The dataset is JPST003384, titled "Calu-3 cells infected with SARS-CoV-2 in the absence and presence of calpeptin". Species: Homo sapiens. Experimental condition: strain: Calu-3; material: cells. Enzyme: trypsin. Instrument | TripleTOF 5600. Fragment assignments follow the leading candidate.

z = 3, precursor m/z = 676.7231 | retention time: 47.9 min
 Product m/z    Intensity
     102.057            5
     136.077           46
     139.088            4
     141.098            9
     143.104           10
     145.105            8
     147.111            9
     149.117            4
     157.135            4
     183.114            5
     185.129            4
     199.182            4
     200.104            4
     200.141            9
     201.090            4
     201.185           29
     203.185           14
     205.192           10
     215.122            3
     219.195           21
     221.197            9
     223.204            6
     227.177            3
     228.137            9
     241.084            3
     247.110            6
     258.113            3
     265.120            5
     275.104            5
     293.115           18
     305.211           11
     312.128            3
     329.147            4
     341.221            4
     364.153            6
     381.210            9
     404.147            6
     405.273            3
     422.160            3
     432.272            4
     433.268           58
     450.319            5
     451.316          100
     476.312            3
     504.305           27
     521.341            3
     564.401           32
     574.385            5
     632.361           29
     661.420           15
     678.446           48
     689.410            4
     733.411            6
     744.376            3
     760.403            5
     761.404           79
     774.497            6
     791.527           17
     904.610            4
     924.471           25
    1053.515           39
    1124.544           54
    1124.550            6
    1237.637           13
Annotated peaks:
- imm Y, 136.077
- int AL-CO, 157.135
- int AL, 185.129
- int AQ, 200.104
- tag ion, 305.211
- int AQE, 329.147
- a1, 405.273
- b1, 433.268
- y1, 451.316
- a2, 476.312
- b2, 504.305
- y2, 564.401
- b3, 632.361
- y3-NH3, 661.420
- y3, 678.446
- a4, 733.411
- b4-NH3, 744.376
- b4, 761.404
- y4-NH3, 774.497
- y4, 791.527
- y5, 904.610
- b5, 924.471
- b6, 1053.515
- b7, 1124.550
- b8, 1237.637
Top candidate: (itraq8)-QAQEYEALLNIK(itraq8)
Reliability: confident
PTMs: an iTRAQ 8-plex tag on the N-terminus and an iTRAQ 8-plex tag on K12
Elemental formula: C77[13C]14H150N22[15N]2O27
Bond coverage: 11 of 11
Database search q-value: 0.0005
Precursor neutral mass: 2027.147 Da
Residues whose order the peaks leave open: none